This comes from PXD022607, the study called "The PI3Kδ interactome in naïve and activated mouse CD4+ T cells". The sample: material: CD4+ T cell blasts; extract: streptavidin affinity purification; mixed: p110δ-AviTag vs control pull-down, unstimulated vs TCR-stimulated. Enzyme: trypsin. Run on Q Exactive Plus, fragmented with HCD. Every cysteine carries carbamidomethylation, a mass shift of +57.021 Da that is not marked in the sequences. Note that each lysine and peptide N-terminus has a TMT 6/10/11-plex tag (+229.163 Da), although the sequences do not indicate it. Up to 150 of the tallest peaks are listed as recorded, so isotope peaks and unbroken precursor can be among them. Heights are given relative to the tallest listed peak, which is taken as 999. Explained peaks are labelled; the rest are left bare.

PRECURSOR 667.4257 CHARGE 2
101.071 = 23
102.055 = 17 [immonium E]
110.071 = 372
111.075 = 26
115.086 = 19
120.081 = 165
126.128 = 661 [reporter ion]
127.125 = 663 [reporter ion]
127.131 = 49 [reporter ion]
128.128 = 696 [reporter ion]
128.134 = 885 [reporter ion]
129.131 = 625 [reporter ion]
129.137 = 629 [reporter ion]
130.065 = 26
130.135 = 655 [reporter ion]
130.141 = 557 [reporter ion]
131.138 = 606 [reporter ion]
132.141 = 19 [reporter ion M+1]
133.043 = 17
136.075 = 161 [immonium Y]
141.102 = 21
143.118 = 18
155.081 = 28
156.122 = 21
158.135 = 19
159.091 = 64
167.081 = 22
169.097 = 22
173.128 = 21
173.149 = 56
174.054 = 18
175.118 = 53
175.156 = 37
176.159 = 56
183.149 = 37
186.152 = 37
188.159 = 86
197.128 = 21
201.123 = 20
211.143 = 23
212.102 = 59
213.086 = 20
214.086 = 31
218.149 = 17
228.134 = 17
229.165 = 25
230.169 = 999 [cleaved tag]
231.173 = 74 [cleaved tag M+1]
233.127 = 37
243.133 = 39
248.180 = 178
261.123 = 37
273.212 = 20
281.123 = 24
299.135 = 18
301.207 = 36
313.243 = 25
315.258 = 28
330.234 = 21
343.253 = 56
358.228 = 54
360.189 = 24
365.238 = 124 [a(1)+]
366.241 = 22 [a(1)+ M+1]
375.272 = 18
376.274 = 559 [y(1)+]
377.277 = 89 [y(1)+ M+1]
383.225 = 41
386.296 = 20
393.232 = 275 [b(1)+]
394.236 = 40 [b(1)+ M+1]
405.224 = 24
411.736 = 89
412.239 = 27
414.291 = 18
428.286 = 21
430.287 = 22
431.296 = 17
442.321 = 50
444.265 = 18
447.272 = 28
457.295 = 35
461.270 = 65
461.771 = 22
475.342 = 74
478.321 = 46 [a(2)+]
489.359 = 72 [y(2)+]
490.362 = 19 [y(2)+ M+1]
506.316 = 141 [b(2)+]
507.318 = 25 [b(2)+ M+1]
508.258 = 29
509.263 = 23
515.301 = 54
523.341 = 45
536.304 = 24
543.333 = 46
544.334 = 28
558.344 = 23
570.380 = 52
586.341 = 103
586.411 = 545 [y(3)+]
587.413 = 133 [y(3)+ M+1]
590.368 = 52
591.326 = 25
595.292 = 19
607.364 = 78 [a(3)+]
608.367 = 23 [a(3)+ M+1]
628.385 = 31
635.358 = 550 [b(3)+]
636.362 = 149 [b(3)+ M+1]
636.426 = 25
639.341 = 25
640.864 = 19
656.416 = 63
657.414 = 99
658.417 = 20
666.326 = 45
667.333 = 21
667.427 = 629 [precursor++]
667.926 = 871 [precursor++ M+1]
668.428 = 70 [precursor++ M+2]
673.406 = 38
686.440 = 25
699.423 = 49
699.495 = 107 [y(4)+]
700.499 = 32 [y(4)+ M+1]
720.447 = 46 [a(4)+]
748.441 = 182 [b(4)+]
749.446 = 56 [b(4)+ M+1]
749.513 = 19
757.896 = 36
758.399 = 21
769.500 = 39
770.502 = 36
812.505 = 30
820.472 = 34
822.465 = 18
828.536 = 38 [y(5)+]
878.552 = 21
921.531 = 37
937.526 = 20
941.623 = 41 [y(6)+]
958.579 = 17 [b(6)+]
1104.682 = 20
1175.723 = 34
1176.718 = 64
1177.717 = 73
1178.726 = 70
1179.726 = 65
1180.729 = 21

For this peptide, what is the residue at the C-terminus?
Lysine (K)

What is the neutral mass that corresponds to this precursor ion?
Computed: 1332.837 Da. Method: (m/z − 1.00728) × 2.

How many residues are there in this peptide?
The peptide is 7 residues long.

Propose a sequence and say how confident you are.
YLEIPLK (near certain)

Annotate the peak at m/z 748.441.
Ion b(4)+ is the peak at m/z 748.441: the first 4 residues (YLEI), charge 1+.

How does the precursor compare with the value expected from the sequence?
The m/z calculates to 667.4284, so the error is -4.1 ppm.